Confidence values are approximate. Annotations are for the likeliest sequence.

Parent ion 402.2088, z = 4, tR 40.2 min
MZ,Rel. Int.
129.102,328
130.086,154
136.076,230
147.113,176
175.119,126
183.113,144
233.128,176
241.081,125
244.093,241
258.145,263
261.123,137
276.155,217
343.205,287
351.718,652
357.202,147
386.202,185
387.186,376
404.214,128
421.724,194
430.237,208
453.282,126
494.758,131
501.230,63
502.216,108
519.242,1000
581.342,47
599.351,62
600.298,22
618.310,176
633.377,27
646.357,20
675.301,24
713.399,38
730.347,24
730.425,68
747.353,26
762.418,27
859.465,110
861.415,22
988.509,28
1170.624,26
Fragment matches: [(147.11, "y1 +K"), (276.16, "y2 +E"), (404.21, "y3 +Q"), (519.24, "y4 +D"), (618.31, "y5 +V"), (747.35, "y6 +E"), (129.10, "b2 2+ +KK"), (730.43, "b6"), (859.47, "b7 +E"), (430.24, "b7 2+"), (988.51, "b8 +E"), (494.76, "b8 2+"), (130.09, "y1-NH3"), (258.15, "y2-H2O"), (386.20, "y3-H2O"), (387.19, "y3-NH3"), (501.23, "y4-H2O"), (502.22, "y4-NH3"), (600.30, "y5-H2O"), (453.28, "b4-NH3"), (713.40, "b6-NH3"), (357.20, "b6-NH3 2+"), (421.72, "b7-NH3 2+"), (233.13, "internal PY-CO"), (244.09, "internal DQ"), (261.12, "internal PY"), (136.08, "Y immonium")]
Sequence: KKVNPYEEVDQEK, probability 0.99
Modifications: none
Monoisotopic mass: 1604.8046 Da
Precursor mass error: +0.9 ppm
Backbone bonds with an ion: 8 of 12
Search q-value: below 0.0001
From protein: Mitochondrial genome maintenance exonuclease 1 (MGME1, Q9BQP7)
Protein positions: 39-51
Observed mass: 1604.806 Da
Stretches of unproven order: V3-Y6

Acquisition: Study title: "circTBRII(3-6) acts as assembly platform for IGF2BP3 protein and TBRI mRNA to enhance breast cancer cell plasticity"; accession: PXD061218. This one is from Homo sapiens. Sample details: strain: MDA-MB-231; material: cell lysate; extract: RNA pull-down with biotinylated antisense probe, on-bead tryptic digest. Protease: trypsin. MS/MS on Orbitrap Exploris 480, fragmentation by HCD.